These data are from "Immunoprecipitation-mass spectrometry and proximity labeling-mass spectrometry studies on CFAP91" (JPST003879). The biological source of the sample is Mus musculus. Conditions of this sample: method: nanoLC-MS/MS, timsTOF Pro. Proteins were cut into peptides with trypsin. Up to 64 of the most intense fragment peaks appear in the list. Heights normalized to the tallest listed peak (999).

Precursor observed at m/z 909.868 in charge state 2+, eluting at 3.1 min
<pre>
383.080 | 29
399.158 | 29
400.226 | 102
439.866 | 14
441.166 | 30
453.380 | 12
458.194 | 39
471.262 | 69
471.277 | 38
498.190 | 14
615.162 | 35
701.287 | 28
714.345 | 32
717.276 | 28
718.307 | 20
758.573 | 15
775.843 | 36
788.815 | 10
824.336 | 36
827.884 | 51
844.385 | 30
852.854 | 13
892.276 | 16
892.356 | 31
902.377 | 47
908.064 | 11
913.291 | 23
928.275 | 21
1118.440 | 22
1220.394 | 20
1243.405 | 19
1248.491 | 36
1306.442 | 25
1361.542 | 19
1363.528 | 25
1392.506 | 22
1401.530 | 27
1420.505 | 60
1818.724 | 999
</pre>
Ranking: {"(cam)-GGAGSAGGEC(cam)DEDGAAPAGR": "30%"}
Precursor neutral mass: 1817.721 Da
Peaks accounted for:
<pre>
383.080 | 29 "unknown"
399.158 | 29 "unknown"
400.226 | 102 "y4"
439.866 | 14 "unknown"
441.166 | 30 "unknown"
453.380 | 12 "unknown"
458.194 | 39 "b6"
471.262 | 69 "y5"
471.277 | 38 "unknown"
498.190 | 14 "unknown"
615.162 | 35 "unknown"
701.287 | 28 "b9"
714.345 | 32 "y8"
717.276 | 28 "unknown"
718.307 | 20 "unknown"
758.573 | 15 "unknown"
775.843 | 36 "unknown"
788.815 | 10 "y17^2"
824.336 | 36 "y18^2"
827.884 | 51 "unknown"
844.385 | 30 "unknown"
852.854 | 13 "y19^2"
892.276 | 16 "unknown"
892.356 | 31 "unknown"
902.377 | 47 "unknown"
908.064 | 11 "unknown"
913.291 | 23 "unknown"
928.275 | 21 "unknown"
1118.440 | 22 "y11"
1220.394 | 20 "b13"
1243.405 | 19 "unknown"
1248.491 | 36 "unknown"
1306.442 | 25 "unknown"
1361.542 | 19 "y14"
1363.528 | 25 "unknown"
1392.506 | 22 "unknown"
1401.530 | 27 "unknown"
1420.505 | 60 "unknown"
1818.724 | 999 "parent"
</pre>